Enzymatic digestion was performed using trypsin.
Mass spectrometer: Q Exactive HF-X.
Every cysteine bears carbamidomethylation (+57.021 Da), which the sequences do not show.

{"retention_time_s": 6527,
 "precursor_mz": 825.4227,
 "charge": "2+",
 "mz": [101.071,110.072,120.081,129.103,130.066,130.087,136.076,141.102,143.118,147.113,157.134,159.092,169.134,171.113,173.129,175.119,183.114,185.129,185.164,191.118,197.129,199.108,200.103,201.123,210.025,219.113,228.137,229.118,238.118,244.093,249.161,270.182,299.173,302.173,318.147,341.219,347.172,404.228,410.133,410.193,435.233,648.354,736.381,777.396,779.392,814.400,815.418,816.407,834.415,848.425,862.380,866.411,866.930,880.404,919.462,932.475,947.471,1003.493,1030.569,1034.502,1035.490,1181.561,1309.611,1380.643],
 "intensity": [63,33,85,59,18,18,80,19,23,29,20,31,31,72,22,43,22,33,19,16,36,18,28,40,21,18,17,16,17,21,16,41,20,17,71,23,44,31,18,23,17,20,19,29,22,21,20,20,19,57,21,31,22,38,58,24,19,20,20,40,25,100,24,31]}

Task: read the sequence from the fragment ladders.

Neutral precursor mass: 1648.831 Da, from m/z 825.4227 at charge 2+.

Here is the y series, read from the C-terminus and starting from water plus a proton (19.018):
y1 175.119: +156.101 = R
y3 404.228: +229.109 = a gap (could be Q + T, in either order)
y5 648.354: +244.126 = a gap (could be F + P, or L/I + M, in either order)
y6 777.396: +129.042 = E
y7 848.425: +71.029 = A
y8 919.462: +71.037 = A
y9 1034.502: +115.040 = D
y10 1181.561: +147.059 = F
y11 1309.611: +128.050 = Q
y12 1380.643: +71.032 = A
Remainder from the last y ion to MH+: 269.20 = a gap (could be L/I + R, in either order)

b series, N-terminal residue first, counted from a proton (1.007):
b2 171.113: +170.106 = a gap (could be A + V, or G + L/I, in either order)
b3 270.182: +99.069 = V
b4 341.219: +71.037 = A

Sequence with mass gaps: <gap 170.106>VAQFDAAE<gap 244.126><gap 229.109>R.

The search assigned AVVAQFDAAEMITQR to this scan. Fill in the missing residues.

- AV: calculated 170.106, observed 170.106
- MI: calculated 244.125, observed 244.126
- TQ: calculated 229.106, observed 229.109
Calculated mass 1648.824 Da; observed 1648.831 Da.

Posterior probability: 0.99
Interpreted peaks: {"101.071": "immonium Q", "120.081": "immonium F", "143.118": "a2", "171.113": "b2", "175.119": "y1", "270.182": "b3", "299.173": "int(VAQ)", "341.219": "b4", "347.172": "int(AQF)", "404.228": "y3", "648.354": "y5", "777.396": "y6", "816.407": "p-H2O(2+)", "848.425": "y7", "919.462": "y8", "1034.502": "y9", "1181.561": "y10", "1309.611": "y11", "1380.643": "y12"}